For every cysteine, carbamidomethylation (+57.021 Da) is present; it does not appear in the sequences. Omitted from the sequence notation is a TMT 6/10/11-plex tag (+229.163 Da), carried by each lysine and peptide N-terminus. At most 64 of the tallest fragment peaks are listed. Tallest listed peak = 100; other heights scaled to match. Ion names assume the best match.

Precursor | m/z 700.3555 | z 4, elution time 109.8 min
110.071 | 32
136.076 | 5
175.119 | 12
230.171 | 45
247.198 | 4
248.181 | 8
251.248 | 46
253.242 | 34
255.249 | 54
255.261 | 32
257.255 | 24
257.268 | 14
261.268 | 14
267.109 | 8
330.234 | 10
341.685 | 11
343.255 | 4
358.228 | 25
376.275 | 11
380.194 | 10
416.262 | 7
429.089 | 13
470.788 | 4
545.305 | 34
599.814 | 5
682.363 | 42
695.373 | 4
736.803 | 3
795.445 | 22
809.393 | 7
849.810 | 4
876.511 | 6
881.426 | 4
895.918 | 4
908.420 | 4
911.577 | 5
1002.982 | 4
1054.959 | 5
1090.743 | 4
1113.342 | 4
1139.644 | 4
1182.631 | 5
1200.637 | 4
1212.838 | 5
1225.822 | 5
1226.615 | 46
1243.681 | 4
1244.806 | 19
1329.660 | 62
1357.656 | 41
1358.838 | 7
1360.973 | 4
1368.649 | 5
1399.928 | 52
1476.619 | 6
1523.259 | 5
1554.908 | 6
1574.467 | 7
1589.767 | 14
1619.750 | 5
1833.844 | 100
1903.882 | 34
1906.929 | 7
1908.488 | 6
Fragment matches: 175.119: y1 | 416.262: y3 | 545.305: y4 | 682.363: y5 | 341.685: y5²⁺ | 795.445: y6 | 358.228: b1 | 1226.615: b9 | 1357.656: b10 | 809.393: b12²⁺ | 1833.844: b14 | 876.511: y7-H2O | 908.420: b14-H2O²⁺ | 330.234: a1 | 1329.660: a10 | 380.194: internal IHE | 110.071: immonium H | 136.076: immonium Y | 230.171: intact tag
Likeliest peptide: QPSMADRPNMPYTDAVIHEIQR
Certainty: high
Modifications: only the fixed ones
Formula: C117[13C]4H193N34[15N]O37S2
Explained intensity: 50%
Bond coverage: 10 of 21
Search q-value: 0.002
Measured neutral mass: 2797.393 Da

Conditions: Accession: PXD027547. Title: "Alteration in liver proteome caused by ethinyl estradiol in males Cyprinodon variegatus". Origin (species): Cyprinodon variegatus. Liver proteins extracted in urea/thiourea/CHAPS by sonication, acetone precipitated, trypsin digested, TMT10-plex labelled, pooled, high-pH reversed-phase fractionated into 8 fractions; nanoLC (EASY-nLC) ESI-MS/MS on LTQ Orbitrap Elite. Sample conditions: run type: fraction series; material: liver; sex: male; TMT mix: 5 ethinyl estradiol 100 ng/L pools and 5 solvent control (DMSO) pools; time: 7 days exposure. The protease used was trypsin. Data were collected on LTQ Orbitrap Elite.